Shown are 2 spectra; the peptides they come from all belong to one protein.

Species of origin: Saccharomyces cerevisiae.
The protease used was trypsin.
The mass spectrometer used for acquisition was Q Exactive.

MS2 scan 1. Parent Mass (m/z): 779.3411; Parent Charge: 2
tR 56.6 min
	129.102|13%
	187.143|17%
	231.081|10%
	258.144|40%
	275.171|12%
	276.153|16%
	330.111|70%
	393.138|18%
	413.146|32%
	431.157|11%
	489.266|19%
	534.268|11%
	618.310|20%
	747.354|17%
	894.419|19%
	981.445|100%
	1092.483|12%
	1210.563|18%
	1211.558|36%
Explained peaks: 129.102 y1-H2O | 258.144 y2-H2O | 276.153 y2 | 330.111 b3-H2O | 431.157 b4-H2O | 489.266 y4 | 618.310 y5 | 747.354 y6 | 894.419 y7 | 981.445 y8 | 1092.483 y9-NH3 | 1210.563 y10
Top hit: EAM(+15.99)TQSFEENVEK - 0.99

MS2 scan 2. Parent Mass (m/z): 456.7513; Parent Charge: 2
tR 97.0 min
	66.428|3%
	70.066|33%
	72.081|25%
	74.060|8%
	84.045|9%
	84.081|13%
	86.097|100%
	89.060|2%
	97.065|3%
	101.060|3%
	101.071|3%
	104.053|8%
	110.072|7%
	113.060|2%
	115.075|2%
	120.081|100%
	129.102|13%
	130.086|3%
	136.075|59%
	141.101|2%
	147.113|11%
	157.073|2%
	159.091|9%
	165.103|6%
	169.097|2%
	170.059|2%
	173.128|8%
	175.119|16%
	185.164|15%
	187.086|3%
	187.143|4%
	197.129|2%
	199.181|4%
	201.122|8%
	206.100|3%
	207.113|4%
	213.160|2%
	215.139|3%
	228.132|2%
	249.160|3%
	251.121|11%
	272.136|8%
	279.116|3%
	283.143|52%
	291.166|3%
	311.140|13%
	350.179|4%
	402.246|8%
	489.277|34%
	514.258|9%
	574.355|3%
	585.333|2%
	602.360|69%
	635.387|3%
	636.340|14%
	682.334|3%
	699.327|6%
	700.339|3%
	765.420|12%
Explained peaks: 86.097 imm(L/I) | 120.081 imm(F) | 136.075 imm(Y) | 173.128 internal LS-CO | 175.119 y1 | 201.122 internal LS | 228.132 internal IN | 272.136 y2-NH3 | 283.143 a2 | 311.140 b2 | 402.246 y3 | 489.277 y4 | 585.333 y5-NH3 | 602.360 y5 | 765.420 y6
Top hit: FYLSINR - 0.98

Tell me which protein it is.
Alpha-1,3/1,6-mannosyltransferase ALG2 (ALG2, P43636).

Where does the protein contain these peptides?
FYLSINR (219-225), EAMTQSFEENVEK (420-432).

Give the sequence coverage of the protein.
Sequence coverage: 20/503 residues, 4%.